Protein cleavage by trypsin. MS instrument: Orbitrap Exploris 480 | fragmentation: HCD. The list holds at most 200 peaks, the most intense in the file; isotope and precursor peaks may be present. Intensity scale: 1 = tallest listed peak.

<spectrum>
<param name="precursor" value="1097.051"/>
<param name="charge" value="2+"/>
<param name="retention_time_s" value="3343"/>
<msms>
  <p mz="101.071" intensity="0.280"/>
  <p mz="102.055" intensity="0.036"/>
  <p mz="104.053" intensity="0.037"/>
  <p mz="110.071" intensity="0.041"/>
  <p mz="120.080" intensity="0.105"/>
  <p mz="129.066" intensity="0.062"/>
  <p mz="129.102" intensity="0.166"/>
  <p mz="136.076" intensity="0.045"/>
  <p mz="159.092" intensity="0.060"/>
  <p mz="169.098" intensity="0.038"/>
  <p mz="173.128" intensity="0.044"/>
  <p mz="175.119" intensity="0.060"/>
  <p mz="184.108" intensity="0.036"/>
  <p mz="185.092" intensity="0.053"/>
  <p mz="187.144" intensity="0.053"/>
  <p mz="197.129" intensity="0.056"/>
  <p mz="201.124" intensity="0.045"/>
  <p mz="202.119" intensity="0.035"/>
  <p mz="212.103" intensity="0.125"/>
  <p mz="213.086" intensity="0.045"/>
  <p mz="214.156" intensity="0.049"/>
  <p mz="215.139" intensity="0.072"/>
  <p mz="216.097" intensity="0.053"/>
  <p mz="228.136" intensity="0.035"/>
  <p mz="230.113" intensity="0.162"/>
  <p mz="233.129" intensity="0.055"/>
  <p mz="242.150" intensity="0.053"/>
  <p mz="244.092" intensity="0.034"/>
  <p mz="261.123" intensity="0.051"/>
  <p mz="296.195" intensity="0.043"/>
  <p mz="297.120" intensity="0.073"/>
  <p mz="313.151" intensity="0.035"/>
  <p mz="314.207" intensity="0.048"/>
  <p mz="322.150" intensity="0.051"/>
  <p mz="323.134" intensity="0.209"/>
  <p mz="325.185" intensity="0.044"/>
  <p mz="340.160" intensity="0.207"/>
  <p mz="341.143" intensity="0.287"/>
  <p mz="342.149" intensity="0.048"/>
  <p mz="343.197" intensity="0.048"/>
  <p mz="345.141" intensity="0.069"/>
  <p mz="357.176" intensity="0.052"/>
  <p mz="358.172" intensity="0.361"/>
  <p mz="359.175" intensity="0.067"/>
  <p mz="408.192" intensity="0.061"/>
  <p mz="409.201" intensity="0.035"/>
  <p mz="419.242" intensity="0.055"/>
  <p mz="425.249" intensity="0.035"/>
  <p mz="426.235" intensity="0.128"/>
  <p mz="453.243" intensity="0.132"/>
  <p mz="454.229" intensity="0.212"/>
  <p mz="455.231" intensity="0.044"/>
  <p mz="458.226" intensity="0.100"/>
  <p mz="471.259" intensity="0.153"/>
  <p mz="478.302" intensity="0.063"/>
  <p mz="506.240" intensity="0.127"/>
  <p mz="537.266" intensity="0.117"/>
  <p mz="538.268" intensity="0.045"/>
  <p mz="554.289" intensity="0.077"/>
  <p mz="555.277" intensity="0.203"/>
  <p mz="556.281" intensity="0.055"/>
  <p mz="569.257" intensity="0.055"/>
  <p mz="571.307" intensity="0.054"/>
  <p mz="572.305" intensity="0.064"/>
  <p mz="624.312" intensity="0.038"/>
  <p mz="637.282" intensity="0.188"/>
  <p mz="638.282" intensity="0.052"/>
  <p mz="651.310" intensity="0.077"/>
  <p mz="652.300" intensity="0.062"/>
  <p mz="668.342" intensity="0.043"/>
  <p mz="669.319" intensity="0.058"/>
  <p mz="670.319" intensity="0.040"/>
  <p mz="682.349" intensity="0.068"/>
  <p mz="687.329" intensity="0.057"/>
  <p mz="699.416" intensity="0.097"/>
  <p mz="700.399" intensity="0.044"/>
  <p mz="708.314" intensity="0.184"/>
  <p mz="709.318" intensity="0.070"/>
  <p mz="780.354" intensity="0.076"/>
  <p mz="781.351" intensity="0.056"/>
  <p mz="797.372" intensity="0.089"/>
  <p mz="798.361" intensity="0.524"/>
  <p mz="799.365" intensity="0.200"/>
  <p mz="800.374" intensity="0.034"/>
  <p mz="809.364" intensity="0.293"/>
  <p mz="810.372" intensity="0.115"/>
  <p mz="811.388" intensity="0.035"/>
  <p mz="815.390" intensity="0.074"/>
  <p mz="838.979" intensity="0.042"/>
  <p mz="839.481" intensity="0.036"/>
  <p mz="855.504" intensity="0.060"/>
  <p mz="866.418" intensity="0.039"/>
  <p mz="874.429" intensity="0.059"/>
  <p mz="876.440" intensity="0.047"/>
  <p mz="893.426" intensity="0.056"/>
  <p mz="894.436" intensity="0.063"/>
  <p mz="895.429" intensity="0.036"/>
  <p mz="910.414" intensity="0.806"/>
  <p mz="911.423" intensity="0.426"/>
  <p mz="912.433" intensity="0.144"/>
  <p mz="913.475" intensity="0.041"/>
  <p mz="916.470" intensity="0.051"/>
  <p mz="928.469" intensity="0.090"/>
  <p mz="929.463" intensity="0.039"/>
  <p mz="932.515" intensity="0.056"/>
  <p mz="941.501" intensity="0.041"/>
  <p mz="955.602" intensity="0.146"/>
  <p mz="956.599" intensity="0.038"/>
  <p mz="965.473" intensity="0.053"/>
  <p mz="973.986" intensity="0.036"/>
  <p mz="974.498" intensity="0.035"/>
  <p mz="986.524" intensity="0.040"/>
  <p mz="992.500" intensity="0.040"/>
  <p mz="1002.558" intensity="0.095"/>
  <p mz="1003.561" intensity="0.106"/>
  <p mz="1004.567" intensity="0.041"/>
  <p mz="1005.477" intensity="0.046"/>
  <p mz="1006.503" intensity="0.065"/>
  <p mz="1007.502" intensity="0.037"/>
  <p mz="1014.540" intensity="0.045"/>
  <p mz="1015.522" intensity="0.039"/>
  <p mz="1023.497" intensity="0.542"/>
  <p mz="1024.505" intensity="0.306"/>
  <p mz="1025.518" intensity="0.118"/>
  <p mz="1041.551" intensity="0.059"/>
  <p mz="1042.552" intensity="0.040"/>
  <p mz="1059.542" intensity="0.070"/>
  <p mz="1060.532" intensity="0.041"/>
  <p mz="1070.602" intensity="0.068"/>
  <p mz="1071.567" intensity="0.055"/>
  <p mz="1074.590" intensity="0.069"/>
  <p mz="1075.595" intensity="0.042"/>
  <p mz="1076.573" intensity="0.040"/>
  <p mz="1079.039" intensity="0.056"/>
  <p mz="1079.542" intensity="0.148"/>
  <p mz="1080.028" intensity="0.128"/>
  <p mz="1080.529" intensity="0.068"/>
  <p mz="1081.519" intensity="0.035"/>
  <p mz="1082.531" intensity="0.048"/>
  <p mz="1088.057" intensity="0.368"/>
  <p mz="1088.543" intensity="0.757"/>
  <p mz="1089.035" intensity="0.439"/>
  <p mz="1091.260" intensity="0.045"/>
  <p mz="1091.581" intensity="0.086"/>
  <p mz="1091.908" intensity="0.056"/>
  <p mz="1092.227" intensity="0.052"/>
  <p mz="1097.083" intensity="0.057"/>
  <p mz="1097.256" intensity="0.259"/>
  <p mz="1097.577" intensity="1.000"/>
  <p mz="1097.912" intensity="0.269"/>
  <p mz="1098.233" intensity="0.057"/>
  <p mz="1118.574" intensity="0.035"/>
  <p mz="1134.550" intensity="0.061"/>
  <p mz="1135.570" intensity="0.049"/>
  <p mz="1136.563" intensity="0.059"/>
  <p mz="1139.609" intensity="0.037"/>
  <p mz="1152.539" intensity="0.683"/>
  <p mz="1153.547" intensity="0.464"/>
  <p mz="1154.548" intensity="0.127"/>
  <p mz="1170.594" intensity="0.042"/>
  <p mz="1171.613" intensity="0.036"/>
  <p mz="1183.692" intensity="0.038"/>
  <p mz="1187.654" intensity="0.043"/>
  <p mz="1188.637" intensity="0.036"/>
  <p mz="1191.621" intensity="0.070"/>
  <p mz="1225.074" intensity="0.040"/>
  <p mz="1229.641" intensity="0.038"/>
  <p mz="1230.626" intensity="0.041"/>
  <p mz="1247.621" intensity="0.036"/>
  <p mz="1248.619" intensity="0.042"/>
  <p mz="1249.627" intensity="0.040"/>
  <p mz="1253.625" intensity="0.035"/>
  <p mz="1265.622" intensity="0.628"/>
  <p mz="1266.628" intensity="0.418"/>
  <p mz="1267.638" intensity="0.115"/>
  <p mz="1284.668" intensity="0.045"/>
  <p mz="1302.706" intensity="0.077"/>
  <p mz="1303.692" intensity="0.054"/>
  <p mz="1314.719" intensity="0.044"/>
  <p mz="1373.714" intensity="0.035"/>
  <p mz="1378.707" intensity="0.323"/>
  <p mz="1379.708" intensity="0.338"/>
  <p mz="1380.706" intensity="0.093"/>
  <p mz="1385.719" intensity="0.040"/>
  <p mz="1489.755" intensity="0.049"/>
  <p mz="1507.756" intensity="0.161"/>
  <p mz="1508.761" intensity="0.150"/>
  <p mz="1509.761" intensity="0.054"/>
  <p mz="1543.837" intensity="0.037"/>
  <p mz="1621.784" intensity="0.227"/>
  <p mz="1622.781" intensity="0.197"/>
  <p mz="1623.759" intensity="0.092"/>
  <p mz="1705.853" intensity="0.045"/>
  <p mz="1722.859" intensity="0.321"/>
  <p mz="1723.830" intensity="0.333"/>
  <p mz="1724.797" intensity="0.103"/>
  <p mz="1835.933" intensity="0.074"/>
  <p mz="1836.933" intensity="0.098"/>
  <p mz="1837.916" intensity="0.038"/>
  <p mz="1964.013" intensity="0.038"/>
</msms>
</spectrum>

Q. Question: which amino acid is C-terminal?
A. Glutamate, written E.

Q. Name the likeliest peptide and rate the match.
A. QTQITNELLEITTAMRAME
Match probability: 99%

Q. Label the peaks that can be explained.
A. 506.240 -> y4; 637.282 -> y5; 708.314 -> y6; 809.364 -> y7; 910.414 -> y8; 1023.497 -> y9; 1152.539 -> y10; 1265.622 -> y11; 1378.707 -> y12; 1507.756 -> y13; 1621.784 -> y14; 811.388 -> y14(2+); 1722.859 -> y15; 1835.933 -> y16; 230.113 -> b2; 358.172 -> b3; 471.259 -> b4; 572.305 -> b5; 815.390 -> b7; 928.469 -> b8; 1041.551 -> b9; 1170.594 -> b10; 1005.477 -> y9-H2O; 1247.621 -> y11-H2O; 624.312 -> y11-H2O(2+); 1489.755 -> y13-H2O; 973.986 -> y17-NH3(2+); 212.103 -> b2-H2O; 213.086 -> b2-NH3; 340.160 -> b3-H2O; 341.143 -> b3-NH3; 453.243 -> b4-H2O; 454.229 -> b4-NH3; 554.289 -> b5-H2O; 555.277 -> b5-NH3; 668.342 -> b6-H2O; 669.319 -> b6-NH3; 797.372 -> b7-H2O; 798.361 -> b7-NH3; 913.475 -> b16-H2O(2+); 101.071 -> a1; 202.119 -> a2; 1088.057 -> prec-H2O(2+); 1088.543 -> prec-NH3(2+); 187.144 -> internal-IT-CO; 197.129 -> internal-IT-H2O; 214.156 -> internal-QI-CO; 215.139 -> internal-IT; 216.097 -> internal-TN; 242.150 -> internal-QI; 244.092 -> internal-NE; 325.185 -> internal-TQI-H2O; 343.197 -> internal-TQI; 345.141 -> internal-TNE; 357.176 -> internal-NEL; 458.226 -> internal-ITNE; 102.055 -> immonium E; 104.053 -> immonium M; 342.149 -> b3-NH3 iso1; 359.175 -> b3 iso1; 455.231 -> b4-NH3 iso1; 556.281 -> b5-NH3 iso1; 638.282 -> y5 iso1; 670.319 -> b6-NH3 iso1; 709.318 -> y6 iso1; 799.365 -> b7-NH3 iso1; 800.374 -> b7-NH3 iso2; 810.372 -> y7 iso1; 911.423 -> y8 iso1; 912.433 -> y8 iso2; 1024.505 -> y9 iso1; 1042.552 -> b9 iso1; 1153.547 -> y10 iso1; 1154.548 -> y10 iso2; 1248.619 -> y11-H2O iso1; 1249.627 -> y11-H2O iso2; 1266.628 -> y11 iso1; 1267.638 -> y11 iso2; 1379.708 -> y12 iso1; 1380.706 -> y12 iso2; 1508.761 -> y13 iso1; 1509.761 -> y13 iso2; 1622.781 -> y14 iso1; 1836.933 -> y16 iso1

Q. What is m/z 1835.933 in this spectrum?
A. The ion y16 accounts for m/z 1835.933: the last 16 residues (ITNELLEITTAMRAME), charge 1+.